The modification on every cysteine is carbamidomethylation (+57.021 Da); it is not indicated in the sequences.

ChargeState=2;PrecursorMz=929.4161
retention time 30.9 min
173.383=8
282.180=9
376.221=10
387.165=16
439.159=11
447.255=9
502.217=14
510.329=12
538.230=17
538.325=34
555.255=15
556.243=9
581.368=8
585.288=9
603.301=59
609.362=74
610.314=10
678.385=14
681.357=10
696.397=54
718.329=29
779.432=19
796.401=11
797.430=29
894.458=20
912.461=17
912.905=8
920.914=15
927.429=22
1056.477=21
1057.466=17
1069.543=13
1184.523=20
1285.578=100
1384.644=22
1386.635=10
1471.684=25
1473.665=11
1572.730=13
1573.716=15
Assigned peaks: 376.221 y4; 447.255 y5 +A; 610.314 y6 +Y; 681.357 y7 +A; 927.429 y9 +MD; 1056.477 y10 +E; 1184.523 y11 +Q; 1285.578 y12 +T; 1384.644 y13 +V; 1471.684 y14 +S; 1572.730 y15 +T; 387.165 b4; 555.255 b6-H2O; 556.243 b6-NH3; 920.914 precursor-NH3 2+
Putative peptide: NGNTSVTQEMDAYASAAK (0.99)
Modified residues: none | Molecular formula: C75H120N22O31S | Theoretical neutral mass: 1856.8211 Da | Precursor error: -1.8 ppm | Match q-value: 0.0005 | Precursor neutral mass: 1856.818 Da

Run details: The sample material stems from Ferrimicrobium acidiphilum DSM 19497. Sample conditions: strain: DSM 19497; material: cells. For digestion, trypsin was used. Measured on Orbitrap Fusion (HCD).